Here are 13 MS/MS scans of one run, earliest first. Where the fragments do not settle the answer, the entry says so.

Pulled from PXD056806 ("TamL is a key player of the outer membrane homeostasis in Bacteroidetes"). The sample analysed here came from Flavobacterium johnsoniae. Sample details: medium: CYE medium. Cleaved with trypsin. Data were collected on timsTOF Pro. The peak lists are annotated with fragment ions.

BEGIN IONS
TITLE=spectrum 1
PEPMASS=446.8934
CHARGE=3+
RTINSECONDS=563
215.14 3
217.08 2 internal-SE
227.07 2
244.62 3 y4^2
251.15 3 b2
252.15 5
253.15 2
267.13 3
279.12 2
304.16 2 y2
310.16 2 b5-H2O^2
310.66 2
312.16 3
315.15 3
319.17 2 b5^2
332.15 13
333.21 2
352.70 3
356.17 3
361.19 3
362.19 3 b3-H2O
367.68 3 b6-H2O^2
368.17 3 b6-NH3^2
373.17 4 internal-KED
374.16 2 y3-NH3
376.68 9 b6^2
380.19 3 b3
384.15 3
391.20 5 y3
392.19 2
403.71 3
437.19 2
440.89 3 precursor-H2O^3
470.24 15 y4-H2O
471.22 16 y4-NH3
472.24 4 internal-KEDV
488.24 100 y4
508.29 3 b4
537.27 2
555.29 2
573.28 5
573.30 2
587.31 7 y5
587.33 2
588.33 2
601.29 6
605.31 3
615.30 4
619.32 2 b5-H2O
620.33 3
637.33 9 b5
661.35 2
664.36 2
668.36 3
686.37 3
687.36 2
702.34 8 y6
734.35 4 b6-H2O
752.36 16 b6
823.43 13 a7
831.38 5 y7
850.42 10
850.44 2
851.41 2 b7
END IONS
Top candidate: HIQ[+0.9840]KEDVPSER - 98%

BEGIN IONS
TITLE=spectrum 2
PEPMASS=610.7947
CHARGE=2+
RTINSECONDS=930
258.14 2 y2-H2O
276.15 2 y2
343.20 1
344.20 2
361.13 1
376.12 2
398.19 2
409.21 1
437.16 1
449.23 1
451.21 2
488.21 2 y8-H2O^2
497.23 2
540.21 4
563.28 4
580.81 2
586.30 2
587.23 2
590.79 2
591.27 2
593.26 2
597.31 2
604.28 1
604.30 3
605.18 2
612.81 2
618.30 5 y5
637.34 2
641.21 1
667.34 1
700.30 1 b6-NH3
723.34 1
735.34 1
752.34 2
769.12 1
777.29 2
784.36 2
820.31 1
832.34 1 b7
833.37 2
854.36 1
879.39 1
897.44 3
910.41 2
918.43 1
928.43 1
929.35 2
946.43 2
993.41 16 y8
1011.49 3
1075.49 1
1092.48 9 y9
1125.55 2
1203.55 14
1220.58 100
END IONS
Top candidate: KVDEMNDIEK - 99%

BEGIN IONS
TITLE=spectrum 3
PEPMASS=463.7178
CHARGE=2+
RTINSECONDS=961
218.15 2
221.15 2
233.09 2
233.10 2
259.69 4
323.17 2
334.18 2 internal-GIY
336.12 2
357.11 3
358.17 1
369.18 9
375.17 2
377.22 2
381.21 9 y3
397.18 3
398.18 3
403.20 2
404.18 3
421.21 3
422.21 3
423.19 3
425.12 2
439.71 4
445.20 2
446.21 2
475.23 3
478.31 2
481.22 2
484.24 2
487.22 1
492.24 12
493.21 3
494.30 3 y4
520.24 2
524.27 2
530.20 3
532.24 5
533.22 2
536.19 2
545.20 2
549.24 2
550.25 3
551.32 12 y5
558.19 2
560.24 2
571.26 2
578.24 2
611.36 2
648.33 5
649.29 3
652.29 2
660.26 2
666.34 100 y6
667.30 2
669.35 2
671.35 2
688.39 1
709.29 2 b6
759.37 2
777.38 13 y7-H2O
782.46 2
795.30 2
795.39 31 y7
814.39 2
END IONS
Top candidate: MEN[+0.9840]GIYAK - 99%

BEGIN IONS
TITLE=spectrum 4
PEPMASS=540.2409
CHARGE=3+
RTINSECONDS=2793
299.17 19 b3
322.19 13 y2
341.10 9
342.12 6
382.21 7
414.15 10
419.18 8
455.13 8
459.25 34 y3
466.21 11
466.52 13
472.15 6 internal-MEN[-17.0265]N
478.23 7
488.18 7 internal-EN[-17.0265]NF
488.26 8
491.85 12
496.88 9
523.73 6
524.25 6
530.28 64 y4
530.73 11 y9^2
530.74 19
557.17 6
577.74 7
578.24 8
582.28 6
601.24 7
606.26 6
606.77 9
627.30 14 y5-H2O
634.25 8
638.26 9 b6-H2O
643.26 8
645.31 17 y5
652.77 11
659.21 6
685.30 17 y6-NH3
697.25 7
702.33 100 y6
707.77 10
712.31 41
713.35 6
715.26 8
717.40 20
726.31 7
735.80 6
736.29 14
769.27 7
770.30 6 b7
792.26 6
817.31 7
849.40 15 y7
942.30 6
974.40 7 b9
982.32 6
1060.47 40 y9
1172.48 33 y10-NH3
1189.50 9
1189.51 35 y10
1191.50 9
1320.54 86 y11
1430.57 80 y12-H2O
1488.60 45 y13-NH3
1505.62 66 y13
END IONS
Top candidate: IGQMEN[-17.0265]NFGDAHFR - 50% / IGQMENN[-17.0265]FGDAHFR - 25%
The fragments leave the site open.

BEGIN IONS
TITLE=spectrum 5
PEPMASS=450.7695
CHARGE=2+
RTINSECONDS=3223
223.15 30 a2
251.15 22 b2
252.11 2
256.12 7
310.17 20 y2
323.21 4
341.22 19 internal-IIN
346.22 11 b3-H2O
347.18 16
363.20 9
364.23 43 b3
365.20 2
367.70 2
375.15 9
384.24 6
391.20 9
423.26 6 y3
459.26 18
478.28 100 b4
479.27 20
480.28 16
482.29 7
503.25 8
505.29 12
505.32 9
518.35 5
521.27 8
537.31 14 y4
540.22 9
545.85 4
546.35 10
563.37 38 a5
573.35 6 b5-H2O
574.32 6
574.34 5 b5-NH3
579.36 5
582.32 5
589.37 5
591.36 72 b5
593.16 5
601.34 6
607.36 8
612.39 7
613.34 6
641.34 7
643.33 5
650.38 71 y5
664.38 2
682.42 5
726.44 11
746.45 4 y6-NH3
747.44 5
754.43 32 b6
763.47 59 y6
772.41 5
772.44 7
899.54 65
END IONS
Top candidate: HIINLYK - 99%

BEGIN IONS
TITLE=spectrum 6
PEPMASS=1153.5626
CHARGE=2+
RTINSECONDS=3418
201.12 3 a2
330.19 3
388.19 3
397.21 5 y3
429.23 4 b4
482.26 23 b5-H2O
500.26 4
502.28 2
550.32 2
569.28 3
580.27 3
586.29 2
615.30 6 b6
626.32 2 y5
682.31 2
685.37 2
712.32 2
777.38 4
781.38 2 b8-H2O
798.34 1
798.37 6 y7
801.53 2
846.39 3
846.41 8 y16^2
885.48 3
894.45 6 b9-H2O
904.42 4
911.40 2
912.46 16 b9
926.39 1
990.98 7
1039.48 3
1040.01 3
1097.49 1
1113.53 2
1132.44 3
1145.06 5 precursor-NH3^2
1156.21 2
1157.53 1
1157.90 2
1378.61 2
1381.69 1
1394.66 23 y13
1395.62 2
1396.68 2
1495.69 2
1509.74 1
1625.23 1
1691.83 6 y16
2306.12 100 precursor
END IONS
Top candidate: DIVTADPSLPNASVQN[+0.9840]GTQYSK - 75% / DIVTADPSLPN[+0.9840]ASVQNGTQYSK - 10%
The fragments leave the site open.

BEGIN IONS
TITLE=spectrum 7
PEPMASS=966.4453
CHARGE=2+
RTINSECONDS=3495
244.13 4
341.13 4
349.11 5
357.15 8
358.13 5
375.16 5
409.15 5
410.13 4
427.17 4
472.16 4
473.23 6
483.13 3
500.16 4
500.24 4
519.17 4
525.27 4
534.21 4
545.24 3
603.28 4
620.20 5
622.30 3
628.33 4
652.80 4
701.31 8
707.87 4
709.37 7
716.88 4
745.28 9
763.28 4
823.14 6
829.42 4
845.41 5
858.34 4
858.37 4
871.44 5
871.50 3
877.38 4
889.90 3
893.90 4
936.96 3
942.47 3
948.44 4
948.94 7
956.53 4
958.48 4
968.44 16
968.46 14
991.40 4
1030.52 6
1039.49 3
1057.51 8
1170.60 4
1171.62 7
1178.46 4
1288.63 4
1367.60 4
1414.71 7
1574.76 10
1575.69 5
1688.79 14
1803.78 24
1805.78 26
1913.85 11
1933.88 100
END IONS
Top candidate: none found

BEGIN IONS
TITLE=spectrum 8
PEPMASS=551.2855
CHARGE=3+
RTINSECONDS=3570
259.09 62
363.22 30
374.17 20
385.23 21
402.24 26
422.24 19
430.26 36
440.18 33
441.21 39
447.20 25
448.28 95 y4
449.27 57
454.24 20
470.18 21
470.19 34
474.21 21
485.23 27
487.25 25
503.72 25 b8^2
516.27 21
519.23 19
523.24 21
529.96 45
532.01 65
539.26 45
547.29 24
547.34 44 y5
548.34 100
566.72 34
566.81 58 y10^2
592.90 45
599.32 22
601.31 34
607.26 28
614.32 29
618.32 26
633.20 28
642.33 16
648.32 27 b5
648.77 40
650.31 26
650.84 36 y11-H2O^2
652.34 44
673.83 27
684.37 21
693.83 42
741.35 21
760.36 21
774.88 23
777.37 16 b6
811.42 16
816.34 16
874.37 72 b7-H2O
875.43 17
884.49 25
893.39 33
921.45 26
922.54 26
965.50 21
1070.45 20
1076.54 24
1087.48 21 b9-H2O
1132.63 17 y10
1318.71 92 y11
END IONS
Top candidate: EGFWKEN[+0.9840]NVVTSLK - 70% / EGFWKENN[+0.9840]VVTSLK - 25%
The fragments leave the site open.

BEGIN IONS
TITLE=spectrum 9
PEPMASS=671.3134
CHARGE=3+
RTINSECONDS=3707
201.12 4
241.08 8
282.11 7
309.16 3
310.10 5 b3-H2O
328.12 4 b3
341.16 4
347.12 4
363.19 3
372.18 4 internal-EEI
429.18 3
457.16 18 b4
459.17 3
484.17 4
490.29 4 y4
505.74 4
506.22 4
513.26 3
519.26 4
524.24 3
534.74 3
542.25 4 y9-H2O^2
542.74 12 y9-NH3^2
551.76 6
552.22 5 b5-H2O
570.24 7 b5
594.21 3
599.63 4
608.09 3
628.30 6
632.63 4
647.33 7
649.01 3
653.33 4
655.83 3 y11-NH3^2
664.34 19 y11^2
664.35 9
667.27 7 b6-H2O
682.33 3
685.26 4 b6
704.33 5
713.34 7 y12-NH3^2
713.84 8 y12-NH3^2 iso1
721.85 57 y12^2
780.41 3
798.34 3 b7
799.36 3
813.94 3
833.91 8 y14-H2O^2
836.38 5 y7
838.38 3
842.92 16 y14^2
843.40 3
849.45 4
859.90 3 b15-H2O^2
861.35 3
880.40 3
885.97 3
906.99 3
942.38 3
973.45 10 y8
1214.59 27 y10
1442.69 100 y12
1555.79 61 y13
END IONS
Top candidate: [-18.0106]-ESEEIDLIQHAC[+57.0215]DITEK - 70%

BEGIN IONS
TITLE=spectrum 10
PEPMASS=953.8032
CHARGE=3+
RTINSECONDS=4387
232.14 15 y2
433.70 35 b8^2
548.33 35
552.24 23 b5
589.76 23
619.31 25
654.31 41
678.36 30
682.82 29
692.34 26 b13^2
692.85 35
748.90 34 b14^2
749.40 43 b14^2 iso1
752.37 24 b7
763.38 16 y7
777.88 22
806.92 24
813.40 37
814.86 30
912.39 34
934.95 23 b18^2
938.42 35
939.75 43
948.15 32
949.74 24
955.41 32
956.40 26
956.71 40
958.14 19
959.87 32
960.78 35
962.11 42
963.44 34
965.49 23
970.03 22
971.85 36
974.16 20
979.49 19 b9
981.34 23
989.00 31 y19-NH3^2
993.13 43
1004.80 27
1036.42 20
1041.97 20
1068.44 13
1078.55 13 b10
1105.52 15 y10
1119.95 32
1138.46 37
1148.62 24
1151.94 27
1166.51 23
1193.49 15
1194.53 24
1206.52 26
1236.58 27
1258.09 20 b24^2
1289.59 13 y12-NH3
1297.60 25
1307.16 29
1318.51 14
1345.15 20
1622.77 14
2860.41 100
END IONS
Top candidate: LHN[+0.9840]GETVNIVTGFIGSNNNNDTTTLGR - 80%

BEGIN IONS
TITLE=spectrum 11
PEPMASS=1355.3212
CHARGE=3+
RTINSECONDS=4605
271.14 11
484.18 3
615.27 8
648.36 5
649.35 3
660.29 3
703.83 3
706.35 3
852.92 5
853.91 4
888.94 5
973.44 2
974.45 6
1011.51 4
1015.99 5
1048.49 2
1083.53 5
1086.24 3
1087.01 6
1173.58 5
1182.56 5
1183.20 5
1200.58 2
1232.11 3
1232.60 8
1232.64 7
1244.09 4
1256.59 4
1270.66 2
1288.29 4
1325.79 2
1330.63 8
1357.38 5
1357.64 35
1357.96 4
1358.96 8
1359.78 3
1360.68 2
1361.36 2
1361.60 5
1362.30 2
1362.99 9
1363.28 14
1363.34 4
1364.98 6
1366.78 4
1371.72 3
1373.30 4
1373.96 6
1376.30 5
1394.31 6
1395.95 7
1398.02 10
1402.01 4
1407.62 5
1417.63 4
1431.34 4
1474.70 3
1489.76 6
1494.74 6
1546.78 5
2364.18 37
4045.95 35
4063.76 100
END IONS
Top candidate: unassigned

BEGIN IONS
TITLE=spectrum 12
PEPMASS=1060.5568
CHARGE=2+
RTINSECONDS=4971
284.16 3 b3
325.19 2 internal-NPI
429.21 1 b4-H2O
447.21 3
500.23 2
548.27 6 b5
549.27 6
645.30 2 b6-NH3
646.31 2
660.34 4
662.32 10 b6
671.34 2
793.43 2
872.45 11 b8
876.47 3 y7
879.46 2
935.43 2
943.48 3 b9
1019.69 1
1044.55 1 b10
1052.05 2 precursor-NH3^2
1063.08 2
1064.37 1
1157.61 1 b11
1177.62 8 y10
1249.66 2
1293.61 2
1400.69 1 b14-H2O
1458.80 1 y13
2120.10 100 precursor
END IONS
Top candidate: SPVYTNPIATISSSWLDIR - 90%

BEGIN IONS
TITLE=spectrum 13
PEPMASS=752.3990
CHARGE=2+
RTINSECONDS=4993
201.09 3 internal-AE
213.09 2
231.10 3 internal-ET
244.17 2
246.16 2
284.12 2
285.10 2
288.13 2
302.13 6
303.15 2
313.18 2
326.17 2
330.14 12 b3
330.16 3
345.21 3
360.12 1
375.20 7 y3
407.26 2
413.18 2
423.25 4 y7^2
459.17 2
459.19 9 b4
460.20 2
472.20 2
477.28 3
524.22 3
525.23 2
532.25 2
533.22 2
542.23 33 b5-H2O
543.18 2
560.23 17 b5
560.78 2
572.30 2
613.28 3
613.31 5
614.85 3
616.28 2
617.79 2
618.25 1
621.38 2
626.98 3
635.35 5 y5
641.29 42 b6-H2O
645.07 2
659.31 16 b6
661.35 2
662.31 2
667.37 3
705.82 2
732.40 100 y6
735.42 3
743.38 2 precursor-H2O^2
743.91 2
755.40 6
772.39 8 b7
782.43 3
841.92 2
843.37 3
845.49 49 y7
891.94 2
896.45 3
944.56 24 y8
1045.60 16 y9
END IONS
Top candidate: [-18.0106]-EFAETVIPFIAER - 75%